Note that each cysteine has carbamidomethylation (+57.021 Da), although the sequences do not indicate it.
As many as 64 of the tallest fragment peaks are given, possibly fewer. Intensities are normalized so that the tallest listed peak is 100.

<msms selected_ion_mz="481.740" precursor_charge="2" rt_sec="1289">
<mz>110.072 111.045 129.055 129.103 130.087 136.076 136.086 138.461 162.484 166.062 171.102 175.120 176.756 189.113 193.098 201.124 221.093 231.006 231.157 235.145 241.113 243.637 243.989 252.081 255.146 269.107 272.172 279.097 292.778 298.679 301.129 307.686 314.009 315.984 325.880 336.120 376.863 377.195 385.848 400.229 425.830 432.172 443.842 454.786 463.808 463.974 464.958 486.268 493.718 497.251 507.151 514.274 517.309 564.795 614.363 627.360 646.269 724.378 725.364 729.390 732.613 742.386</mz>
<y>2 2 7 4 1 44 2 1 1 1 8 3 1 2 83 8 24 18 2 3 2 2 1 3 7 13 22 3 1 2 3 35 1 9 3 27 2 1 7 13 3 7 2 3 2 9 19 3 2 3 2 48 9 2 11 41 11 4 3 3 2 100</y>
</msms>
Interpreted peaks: 742.39 = y6 | 193.10 = a2 | 514.27 = y4 | 136.08 = immonium Y | 627.36 = y5 | 336.12 = b3 | 221.09 = b2 | 272.17 = y2 | 400.23 = y3 | 255.15 = y2-NH3 | 724.38 = y6-H2O | 725.36 = y6-NH3 | 279.10 = int. YD | 175.12 = y1 | 497.25 = y4-NH3
Rank 1: GYDLNQPR [very strong, 99%]
Molecular formula: C41H63N13O14 | Monoisotopic mass: 961.4617 Da | Matched intensity: 64% | Observed mass: 961.465 Da

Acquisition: The biological material was derived from Homo sapiens. Frag. method: HCD.